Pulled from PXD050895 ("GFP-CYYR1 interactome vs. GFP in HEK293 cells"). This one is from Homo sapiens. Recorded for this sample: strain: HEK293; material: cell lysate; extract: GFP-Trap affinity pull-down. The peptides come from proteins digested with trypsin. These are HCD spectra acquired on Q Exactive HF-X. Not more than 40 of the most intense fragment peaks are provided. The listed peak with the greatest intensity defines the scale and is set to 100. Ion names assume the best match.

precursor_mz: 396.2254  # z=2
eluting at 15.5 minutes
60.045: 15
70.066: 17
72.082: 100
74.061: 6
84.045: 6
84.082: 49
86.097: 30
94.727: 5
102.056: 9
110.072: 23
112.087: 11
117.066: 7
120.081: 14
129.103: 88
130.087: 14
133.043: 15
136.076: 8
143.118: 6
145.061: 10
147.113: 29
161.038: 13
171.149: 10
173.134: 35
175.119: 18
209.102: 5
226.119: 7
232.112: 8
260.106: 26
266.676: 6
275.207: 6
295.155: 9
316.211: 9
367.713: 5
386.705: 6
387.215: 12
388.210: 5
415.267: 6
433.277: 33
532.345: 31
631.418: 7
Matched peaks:
* 147.113 = y1
* 275.207 = y2
* 433.277 = y4
* 532.345 = y5
* 266.676 = y5²⁺
* 631.418 = y6
* 316.211 = y6²⁺
* 367.713 = y7²⁺
* 161.038 = b2
* 260.106 = b3
* 129.103 = y1-H2O
* 130.087 = y1-NH3
* 415.267 = y4-H2O
* 133.043 = a2
* 232.112 = a3
* 72.082 = V immonium
* 74.061 = T immonium
* 84.082 = K-NH3 immonium
Peptide call: GCVVGTKK
Confidence in the match: 0.99
PTMs: none
Error: -1.1 ppm
Intensity explained: 63%
Neutral mass: 790.436 Da